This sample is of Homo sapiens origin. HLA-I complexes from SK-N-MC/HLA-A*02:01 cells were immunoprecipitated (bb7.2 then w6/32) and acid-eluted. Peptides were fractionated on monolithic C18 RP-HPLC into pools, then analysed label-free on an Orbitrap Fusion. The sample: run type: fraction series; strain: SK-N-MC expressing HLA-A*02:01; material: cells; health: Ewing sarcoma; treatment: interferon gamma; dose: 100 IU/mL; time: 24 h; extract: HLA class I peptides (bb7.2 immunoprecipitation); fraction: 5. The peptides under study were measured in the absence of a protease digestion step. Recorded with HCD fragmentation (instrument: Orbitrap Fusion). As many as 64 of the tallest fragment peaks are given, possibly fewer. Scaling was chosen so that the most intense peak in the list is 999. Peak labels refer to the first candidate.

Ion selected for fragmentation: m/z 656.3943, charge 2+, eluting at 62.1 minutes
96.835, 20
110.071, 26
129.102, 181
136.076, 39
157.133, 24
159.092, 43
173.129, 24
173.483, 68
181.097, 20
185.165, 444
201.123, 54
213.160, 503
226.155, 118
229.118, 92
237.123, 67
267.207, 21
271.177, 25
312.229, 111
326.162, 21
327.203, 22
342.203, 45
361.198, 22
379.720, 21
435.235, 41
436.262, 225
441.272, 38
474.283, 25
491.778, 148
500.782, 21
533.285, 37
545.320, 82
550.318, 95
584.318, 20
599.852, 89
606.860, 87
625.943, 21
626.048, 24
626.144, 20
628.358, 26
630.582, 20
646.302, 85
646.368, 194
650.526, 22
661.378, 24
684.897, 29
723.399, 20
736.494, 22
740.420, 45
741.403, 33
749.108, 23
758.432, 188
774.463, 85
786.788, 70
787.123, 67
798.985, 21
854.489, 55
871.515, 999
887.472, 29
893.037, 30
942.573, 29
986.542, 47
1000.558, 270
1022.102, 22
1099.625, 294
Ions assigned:
  474.283 y3 +WRL
  545.320 y4 +A
  646.368 y5 +T
  774.463 y6 +K
  871.515 y7 +P
  436.262 y7(2+)
  1000.558 y8 +E
  500.782 y8(2+)
  1099.625 y9 +V
  550.318 y9(2+)
  606.860 y10(2+) +L
  213.160 b2 +VL
  312.229 b3 +V
  441.272 b4 +E
  271.177 y2-NH3
  628.358 y5-H2O
  854.489 y7-NH3
  491.778 y8-H2O(2+)
  185.165 a2
  201.123 internal-VE-CO
  226.155 internal-PK
  229.118 internal-VE
  327.203 internal-PKT
  342.203 internal-LVE
  584.318 internal-PKTAW
  740.420 internal-PKTAWR
  159.092 imm(W)
Putative peptide: VLVEPKTAWRL 0.99
Calculated monoisotopic mass: 1310.7711 Da; Explained intensity: 73%; Bond coverage: 8 of 10; Protein: 2',3'-cyclic-nucleotide 3'-phosphodiesterase (CNP, P09543); Protein positions: 146-156; Protein's organism: Homo sapiens; Measured neutral mass: 1310.774 Da; Residues whose order the peaks leave open: W9-L11